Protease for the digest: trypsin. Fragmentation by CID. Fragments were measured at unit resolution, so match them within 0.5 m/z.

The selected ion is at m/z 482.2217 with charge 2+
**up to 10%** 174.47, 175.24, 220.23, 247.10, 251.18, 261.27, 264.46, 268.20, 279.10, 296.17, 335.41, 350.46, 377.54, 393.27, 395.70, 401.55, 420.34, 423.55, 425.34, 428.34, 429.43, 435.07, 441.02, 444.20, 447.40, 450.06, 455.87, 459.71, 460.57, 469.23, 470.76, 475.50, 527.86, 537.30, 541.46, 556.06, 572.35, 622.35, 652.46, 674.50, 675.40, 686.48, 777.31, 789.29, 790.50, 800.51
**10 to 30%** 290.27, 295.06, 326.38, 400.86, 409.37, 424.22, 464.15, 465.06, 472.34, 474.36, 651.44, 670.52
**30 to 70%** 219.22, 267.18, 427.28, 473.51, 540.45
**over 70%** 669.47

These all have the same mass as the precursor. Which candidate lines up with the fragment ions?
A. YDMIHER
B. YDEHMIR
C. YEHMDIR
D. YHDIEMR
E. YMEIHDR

E (YMEIHDR). Counting the matched b and y ions gives 6 for A, 6 for B, 5 for C, 5 for D and 13 for E.

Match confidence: 0.99
Matched peaks: 175.24 is y1, 267.18 is a2, 290.27 is y2, 295.06 is b2, 326.38 is y5-H2O^2, 400.86 is y6^2, 409.37 is y3-H2O, 424.22 is b3, 427.28 is y3, 428.34 is y3 13C, 473.51 is precursor-H2O^2, 537.30 is b4, 540.45 is y4, 541.46 is y4 13C, 651.44 is y5-H2O, 669.47 is y5, 670.52 is y5 13C, 674.50 is b5, 789.29 is b6, 800.51 is y6